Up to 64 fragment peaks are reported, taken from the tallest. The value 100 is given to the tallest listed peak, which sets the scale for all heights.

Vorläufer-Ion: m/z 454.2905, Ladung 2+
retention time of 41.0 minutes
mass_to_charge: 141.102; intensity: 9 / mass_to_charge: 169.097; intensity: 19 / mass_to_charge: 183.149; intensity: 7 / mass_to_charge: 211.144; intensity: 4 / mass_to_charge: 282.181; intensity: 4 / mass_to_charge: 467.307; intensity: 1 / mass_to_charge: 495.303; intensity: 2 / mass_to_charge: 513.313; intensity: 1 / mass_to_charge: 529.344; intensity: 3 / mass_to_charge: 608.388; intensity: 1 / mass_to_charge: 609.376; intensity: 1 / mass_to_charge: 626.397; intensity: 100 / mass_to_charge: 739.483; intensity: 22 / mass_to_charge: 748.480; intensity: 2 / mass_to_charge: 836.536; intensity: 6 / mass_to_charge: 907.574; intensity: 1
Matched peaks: 529.344 -> y5, 626.397 -> y6 +P, 739.483 -> y7 +L, 836.536 -> y8 +P, 169.097 -> b2 +AP, 282.181 -> b3 +L, 609.376 -> y6-NH3, 141.102 -> a2, 907.574 -> p, 183.149 -> internal-PL-CO, 211.144 -> internal-PL, 495.303 -> internal-PGRAI
Best candidate: APLPGRAIL (low); APLIPQRL (very low)
Precursor neutral mass: 906.566 Da

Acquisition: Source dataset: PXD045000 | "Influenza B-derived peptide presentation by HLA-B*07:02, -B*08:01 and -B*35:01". The sample was taken from Homo sapiens. Conditions of this sample: strain: C1R.B*07:02; material: B-lymphoblastoid cells; genotype: transfected with HLA-B*07:02; treatment: uninfected; extract: HLA class I peptides immunopurified with W6/32 antibody; fraction: pool 8. Enzyme: none (no digestion step). Instrument for these spectra: Q Exactive.